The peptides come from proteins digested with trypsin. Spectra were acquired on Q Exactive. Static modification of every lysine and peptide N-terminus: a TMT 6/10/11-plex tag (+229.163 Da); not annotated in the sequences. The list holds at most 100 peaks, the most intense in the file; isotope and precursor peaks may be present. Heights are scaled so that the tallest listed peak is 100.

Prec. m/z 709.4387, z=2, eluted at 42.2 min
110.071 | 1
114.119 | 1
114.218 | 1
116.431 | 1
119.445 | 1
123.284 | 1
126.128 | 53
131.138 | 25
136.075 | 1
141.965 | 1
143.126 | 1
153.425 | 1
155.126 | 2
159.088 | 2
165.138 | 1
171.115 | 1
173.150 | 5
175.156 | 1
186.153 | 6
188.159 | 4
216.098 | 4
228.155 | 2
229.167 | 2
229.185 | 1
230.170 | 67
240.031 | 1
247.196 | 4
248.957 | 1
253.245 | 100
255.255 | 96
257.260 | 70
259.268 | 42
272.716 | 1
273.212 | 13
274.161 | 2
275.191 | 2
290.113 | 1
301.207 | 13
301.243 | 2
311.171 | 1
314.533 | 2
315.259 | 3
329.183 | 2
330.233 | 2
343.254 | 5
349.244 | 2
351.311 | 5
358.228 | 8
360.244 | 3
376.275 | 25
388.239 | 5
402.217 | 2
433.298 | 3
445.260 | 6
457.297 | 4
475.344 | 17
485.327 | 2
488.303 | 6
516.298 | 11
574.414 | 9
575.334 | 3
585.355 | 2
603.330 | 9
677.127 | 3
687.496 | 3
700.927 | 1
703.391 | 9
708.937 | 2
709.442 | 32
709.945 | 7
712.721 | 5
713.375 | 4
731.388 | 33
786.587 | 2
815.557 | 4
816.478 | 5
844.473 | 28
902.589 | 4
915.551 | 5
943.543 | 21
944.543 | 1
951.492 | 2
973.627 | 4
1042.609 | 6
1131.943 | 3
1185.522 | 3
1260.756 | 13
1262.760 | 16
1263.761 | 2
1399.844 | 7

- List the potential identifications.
  1. ASGASQLVVK	highly likely, 90%

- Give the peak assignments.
  reporter 126.128; reporter 131.138; internal SGA 216.098; tag ion 230.170; a1 273.212; b1 301.207; internal SQL-H2O 311.171; internal SQL 329.183; a2 360.244; y1 376.275; b2 388.239; b3 445.260; y2 475.344; a4 488.303; b4 516.298; y3 574.414; a5 575.334; b5 603.330; y4 687.496; precursor-NH3^2 700.927; a6 703.391; precursor^2 709.442; precursor^2 isotope 709.945; b6-H2O 713.375; b6 731.388; y5 815.557; a7 816.478; b7 844.473; y6 902.589; a8 915.551; b8 943.543; b8 isotope 944.543; y7 973.627; b9 1042.609

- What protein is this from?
  argininosuccinate synthase (KIW84_042023, A0A9D4XBQ5, Pisum sativum), residues 131 to 140 (other genes whose proteins hold it: 2).

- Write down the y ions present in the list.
  y1, y2, y3, y4, y5, y6 and y7.

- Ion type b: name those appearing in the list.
  b1, b2, b3, b4, b5, b6, b7, b8 and b9.

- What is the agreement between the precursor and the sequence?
  The deviation from the calculated m/z of 709.4426 is -5.5 ppm.